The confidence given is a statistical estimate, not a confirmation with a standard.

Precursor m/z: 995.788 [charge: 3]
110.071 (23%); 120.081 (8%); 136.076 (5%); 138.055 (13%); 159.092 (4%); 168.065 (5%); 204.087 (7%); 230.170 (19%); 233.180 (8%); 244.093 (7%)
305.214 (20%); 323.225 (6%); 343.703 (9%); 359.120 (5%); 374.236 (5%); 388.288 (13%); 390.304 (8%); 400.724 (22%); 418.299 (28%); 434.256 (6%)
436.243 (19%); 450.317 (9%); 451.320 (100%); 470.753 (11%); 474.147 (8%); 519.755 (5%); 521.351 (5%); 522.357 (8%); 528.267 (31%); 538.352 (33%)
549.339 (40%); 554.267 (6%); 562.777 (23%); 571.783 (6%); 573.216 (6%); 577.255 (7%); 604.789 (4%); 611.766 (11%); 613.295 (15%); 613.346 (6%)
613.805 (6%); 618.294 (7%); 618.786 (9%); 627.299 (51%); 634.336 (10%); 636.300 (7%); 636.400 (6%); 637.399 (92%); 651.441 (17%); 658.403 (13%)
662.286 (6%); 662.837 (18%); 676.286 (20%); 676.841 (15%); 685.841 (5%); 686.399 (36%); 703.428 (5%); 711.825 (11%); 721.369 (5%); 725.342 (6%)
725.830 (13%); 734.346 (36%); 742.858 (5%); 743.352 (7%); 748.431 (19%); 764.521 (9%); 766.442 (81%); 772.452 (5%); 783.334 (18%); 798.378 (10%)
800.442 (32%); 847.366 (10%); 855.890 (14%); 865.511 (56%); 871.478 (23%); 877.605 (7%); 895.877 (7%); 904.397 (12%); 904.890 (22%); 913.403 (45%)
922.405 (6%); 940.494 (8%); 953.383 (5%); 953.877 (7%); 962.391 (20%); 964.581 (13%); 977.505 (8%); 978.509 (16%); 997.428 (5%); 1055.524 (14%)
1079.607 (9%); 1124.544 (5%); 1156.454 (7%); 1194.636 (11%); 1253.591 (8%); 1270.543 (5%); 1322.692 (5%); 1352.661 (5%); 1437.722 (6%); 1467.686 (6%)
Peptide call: (+304.21)-LMHNAS(+79.97)DS(+79.97)EVDQDDVVEWK(+304.21)
Match confidence: fairly high, 90%
Also possible: none close
PTMs: a TMTpro tag on the N-terminus, phosphorylation on S6, phosphorylation on S8 and a TMTpro tag on K19 | Elemental formula: C109[13C]14H193N27[15N]4O48P2S | Theoretical neutral mass: 2984.3161 Da | Stretches of unproven order: S6-D7, S8-V10
Peaks accounted for: 451.320 [y1], 637.399 [y2], 766.442 [y3], 865.511 [y4], 964.581 [y5], 1079.607 [y6], 1194.636 [y7], 1322.692 [y8], 1437.722 [y9], 418.299 [b1], 549.339 [b2], 686.399 [b3], 343.703 [b3^2], 800.442 [b4], 400.724 [b4^2], 871.478 [b5], 436.243 [b5^2], 577.255 [b7^2], 748.431 [y3-18], 940.494 [b6-98], 470.753 [b6-98^2], 1055.524 [b7-98], 528.267 [b7-98^2], 611.766 [b8-98^2], 676.286 [b9-98^2], 783.334 [b11-98^2], 847.366 [b12-98^2], 962.391 [b14-98^2], 390.304 [a1], 658.403 [a3], 244.093 [int DQ], 359.120 [int DQD], 474.147 [int DQDD], 110.071 [immonium H], 159.092 [immonium W], 305.214 [cleaved tag]

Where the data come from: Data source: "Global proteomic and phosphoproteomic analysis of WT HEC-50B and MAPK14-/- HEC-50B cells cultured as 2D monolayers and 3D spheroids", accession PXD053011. The sample is from Homo sapiens. The sample: strain: HEC-50B; material: cells; time: 12 days culture; extract: phosphopeptides (Fe-NTA enrichment); mixed conditions: wild type and MAPK14 knockout, 2D monolayer and 3D spheroid; fraction: 3. Digestion of the proteins employed trypsin. The measurements used Orbitrap Exploris 480 as the mass spectrometer and HCD for fragmentation.